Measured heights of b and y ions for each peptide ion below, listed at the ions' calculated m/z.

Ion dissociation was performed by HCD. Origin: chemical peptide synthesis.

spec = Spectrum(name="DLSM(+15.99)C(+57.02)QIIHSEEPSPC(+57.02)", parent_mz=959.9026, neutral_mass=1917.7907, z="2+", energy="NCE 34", mz_values=[179.0485, 229.1183, 276.1013, 316.1503, 363.1333, 460.1860, 463.1857, 589.2286, 623.2164, 751.2750, 864.3590, 942.3622, 977.4431, 1055.4463, 1114.5020, 1168.5303, 1330.5767, 1456.6195, 1459.6191, 1643.7040], intensity_values=[0.23, 0.02, 1.00, 0.02, 0.07, 0.06, 0.01, 0.01, 0.01, 0.02, 0.03, 0.02, 0.01, 0.01, 0.02, 0.01, 0.01, 0.01, 0.04, 0.01], ion=["y1+", "b2+", "y2+", "b3+", "y3+", "y4+", "b4+", "y5+", "b5+", "b6+", "b7+", "y8+", "b8+", "y9+", "b9+", "y10+", "b11+", "y12+", "b12+", "b14+"])

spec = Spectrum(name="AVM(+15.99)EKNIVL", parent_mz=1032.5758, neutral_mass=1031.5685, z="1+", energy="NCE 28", mz_values=[318.1482, 447.1908, 575.2858, 689.3287, 802.4128, 862.4703, 901.4811], intensity_values=[0.23, 0.16, 0.26, 0.43, 1.00, 0.10, 0.56], ion=["b3+", "b4+", "b5+", "b6+", "b7+", "y7+", "b8+"])

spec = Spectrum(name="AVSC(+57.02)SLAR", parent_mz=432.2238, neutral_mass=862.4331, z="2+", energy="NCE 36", mz_values=[171.1128, 175.1190, 246.1561, 258.1448, 303.6550, 347.1711, 359.2401, 446.2722, 606.3028, 693.3348, 792.4033], intensity_values=[0.21, 0.25, 0.09, 0.02, 0.02, 0.01, 0.09, 0.39, 0.18, 1.00, 0.02], ion=["b2+", "y1+", "y2+", "b3+", "y5++", "y6++", "y3+", "y4+", "y5+", "y6+", "y7+"])